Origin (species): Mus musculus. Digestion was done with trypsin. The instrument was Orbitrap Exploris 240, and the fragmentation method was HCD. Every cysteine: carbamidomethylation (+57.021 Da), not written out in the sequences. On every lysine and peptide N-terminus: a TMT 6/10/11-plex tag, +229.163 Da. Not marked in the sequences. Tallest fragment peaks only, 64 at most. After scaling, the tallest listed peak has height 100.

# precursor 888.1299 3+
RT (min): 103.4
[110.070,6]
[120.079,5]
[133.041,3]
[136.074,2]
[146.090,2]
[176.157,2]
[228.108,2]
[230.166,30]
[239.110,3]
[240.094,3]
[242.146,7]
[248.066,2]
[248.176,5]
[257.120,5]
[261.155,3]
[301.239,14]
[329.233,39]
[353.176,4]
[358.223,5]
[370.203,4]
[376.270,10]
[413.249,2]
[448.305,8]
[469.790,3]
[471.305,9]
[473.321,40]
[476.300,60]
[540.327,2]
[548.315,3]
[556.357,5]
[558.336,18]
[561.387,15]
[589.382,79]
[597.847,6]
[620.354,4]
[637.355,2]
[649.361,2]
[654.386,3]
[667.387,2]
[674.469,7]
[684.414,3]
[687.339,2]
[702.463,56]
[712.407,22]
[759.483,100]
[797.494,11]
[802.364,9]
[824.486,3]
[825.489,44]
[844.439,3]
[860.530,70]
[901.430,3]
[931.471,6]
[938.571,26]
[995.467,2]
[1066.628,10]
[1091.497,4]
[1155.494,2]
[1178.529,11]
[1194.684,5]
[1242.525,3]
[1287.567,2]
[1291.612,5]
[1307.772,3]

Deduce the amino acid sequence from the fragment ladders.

With a charge of 3+, the precursor at m/z 888.1299 amounts to 2661.368 Da as a neutral molecule.

Here is the y series, read from the C-terminus and starting from water plus a proton (19.018):
y1 376.270: +357.252 = K(+229.16)
y2 473.321: +97.051 = P
y3 620.354: +147.033 = M(+15.99)
y ion 995.467: +375.113 = a gap, not read here
y ion 1155.494: +160.027 = C(+57.02)
y ion 1242.525: +87.031 = S
Last y ion to MH+: 1419.85 = a gap, not read here

b ions in order from the N-terminus, measured from a proton (1.007):
b1 358.223: +357.216 = Q with the terminal +229.16
b2 471.305: +113.082 = L/I
b3 558.336: +87.031 = S
b5 712.407: +154.071 = possibly G + P
b6 825.489: +113.082 = L/I
b7 938.571: +113.082 = L/I
b8 1066.628: +128.057 = Q
b9 1194.684: +128.056 = Q
b10 1307.772: +113.088 = L/I

Across the two ladders, b 1307.772 to the complement of y 1242.525: 113.09 = L/I

That gives QLS[154.071]LLQQLLSC[375.113]M[+15.9949]PK; these steps do not settle the rest. Read L as L or I.

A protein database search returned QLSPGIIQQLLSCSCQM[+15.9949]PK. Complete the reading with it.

- PG: calculated 154.074, observed 154.071
- SC[+57.0215]Q: calculated 375.121, observed 375.113
Peptide mass: 2661.406 Da (calculated).

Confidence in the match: confident
Ions assigned: 376.270: y1, 473.321: y2, 620.354: y3, 995.467: y6, 1155.494: y7, 1242.525: y8, 358.223: b1, 471.305: b2, 558.336: b3, 712.407: b5, 825.489: b6, 938.571: b7, 1066.628: b8, 1194.684: b9, 1307.772: b10, 556.357: y3-CH4SO, 844.439: y5-CH4SO, 931.471: y6-CH4SO, 1091.497: y7-CH4SO, 1178.529: y8-CH4SO, 1291.612: y9-CH4SO, 540.327: b3-H2O, 684.414: a5, 797.494: a6, 370.203: int IQQ, 637.355: int PGIIQQ, 133.041: imm C(cam), 230.166: cleaved tag